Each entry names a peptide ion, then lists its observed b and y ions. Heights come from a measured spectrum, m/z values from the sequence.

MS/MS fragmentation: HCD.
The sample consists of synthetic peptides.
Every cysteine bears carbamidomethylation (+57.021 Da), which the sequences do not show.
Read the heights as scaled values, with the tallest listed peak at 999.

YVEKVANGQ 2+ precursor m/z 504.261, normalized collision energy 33
147.08 <340> (y1)
204.10 <260> (y2)
263.14 <310> (b2)
616.34 <210> (y6)
619.34 <160> (b5)
745.38 <999> (y7)
844.45 <250> (y8)

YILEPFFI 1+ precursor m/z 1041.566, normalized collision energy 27
277.15 <240> (b2)
279.17 <240> (y2)
390.24 <150> (b3)
426.24 <80> (y3)
519.28 <100> (b4)
523.29 <999> (y4)
652.33 <70> (y5)
763.40 <60> (b6)
765.42 <20> (y6)
910.47 <80> (b7)

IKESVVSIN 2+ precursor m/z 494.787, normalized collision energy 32
133.06 <999> (y1)
242.19 <60> (b2)
246.14 <140> (y2)
333.18 <30> (y3)
371.23 <40> (b3)
372.22 <30> (b7(2+))
458.26 <40> (b4)
557.33 <120> (b5)
656.40 <140> (b6)
743.43 <310> (b7)
856.51 <70> (b8)
875.48 <30> (y8)

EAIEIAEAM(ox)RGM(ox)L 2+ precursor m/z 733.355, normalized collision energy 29
201.09 <609> (b2)
279.14 <50> (y2)
314.17 <450> (b3)
336.16 <30> (y3)
420.19 <10> (y7(2+))
443.21 <619> (b4)
455.71 <40> (y8(2+))
492.26 <110> (y4)
512.25 <40> (y9(2+))
556.30 <120> (b5)
576.77 <20> (y10(2+))
594.29 <20> (b11(2+))
627.33 <60> (b6)
633.32 <20> (y11(2+))
639.30 <160> (y5)
667.81 <10> (b12(2+))
710.33 <340> (y6)
756.38 <20> (b7)
827.41 <20> (b8)
839.38 <460> (y7)
910.41 <999> (y8)
1023.50 <400> (y9)
1130.55 <30> (b10)
1152.54 <330> (y10)
1187.57 <20> (b11)
1265.62 <30> (y11)

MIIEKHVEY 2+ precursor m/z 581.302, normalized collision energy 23
182.08 <100> (y1)
245.13 <569> (b2)
311.12 <120> (y2)
358.22 <80> (b3)
410.19 <40> (y3)
459.24 <450> (y7(2+))
487.26 <50> (b4)
490.77 <929> (b8(2+))
515.78 <150> (y8(2+))
547.25 <90> (y4)
615.35 <30> (b5)
675.35 <160> (y5)
752.41 <40> (b6)
804.39 <270> (y6)
851.48 <300> (b7)
917.47 <999> (y7)
980.52 <60> (b8)
1030.56 <110> (y8)